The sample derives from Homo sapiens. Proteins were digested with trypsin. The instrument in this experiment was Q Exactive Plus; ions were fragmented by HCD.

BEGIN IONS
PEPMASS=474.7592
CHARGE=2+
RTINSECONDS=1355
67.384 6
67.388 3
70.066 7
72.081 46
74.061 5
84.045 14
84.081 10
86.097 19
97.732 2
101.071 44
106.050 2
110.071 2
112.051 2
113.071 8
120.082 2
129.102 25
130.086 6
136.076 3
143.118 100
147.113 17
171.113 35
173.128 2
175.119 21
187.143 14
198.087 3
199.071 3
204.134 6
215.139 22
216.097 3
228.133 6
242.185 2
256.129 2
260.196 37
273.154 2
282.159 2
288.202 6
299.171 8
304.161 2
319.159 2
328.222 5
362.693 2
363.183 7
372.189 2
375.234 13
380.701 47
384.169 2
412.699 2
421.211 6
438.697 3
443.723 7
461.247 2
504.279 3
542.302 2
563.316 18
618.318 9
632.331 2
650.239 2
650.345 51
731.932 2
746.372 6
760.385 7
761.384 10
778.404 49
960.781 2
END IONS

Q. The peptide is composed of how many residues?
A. Peptide length = 9 residues.

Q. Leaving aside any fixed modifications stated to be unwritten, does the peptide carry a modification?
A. The answer is no.

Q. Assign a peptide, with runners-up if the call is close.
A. AVQSSTSIR
Probability: 0.99

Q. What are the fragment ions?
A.
immonium V 72.081
immonium T 74.061
immonium Q-NH3 84.045
immonium L/I 86.097
immonium Q 101.071
a2 143.118
b2 171.113
y1 175.119
int(QS-H2O) 198.087
int(QS) 216.097
int(VQ) 228.133
y5-H2O²⁺ 273.154
y5²⁺ 282.159
y2 288.202
b3 299.171
y3 375.234
y7-H2O²⁺ 380.701
y5 563.316
y6-H2O 632.331
y6 650.345
y7-NH3 761.384
y7 778.404